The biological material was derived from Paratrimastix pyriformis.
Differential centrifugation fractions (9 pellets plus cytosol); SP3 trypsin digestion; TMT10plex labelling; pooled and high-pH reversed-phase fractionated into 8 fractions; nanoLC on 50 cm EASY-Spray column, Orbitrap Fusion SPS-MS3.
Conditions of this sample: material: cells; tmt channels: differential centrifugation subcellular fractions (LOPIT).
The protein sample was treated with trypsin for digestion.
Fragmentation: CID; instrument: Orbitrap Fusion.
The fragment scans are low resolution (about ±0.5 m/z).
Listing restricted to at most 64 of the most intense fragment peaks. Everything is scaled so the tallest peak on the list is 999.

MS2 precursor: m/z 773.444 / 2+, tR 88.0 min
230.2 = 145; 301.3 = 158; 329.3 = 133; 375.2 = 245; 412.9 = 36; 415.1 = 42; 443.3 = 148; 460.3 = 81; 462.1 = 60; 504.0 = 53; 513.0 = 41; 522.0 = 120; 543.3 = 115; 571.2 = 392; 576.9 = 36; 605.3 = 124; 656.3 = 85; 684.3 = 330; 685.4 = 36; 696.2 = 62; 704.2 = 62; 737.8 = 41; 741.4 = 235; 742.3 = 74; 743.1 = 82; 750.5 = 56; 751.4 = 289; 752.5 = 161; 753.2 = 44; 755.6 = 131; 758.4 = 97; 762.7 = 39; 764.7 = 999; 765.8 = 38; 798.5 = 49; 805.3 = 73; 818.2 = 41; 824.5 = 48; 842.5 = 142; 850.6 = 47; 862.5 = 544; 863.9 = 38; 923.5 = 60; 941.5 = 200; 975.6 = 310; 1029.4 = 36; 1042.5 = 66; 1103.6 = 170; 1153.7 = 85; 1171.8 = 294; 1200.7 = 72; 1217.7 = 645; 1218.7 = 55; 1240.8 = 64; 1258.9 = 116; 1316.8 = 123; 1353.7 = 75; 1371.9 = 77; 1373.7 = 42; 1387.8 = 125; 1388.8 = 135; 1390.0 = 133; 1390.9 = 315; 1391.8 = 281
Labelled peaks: 375.2 [y3], 605.3 [y5], 805.3 [y7], 862.5 [y8], 975.6 [y9], 1103.6 [y10], 1217.7 [y11], 329.3 [b1], 443.3 [b2], 571.2 [b3], 684.3 [b4], 741.4 [b5], 842.5 [b6], 941.5 [b7], 1042.5 [b8], 1171.8 [b9], 1371.9 [b11], 1200.7 [y11-NH3], 824.5 [b6-H2O], 923.5 [b7-H2O], 1153.7 [b9-H2O], 1240.8 [b10-H2O], 1353.7 [b11-H2O], 301.3 [a1], 543.3 [a3], 764.7 [precursor-H2O 2+], 685.4 [b4 isotope], 742.3 [b5 isotope], 1218.7 [y11 isotope]
Best hit: [+229.1629]-VNQIGTVTESIR 99%
PTMs: a TMT 6/10/11-plex tag on the N-terminus | Matched intensity: 65% | Backbone bonds with an ion: 10 of 11 | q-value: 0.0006 | Precursor neutral mass: 1544.873 Da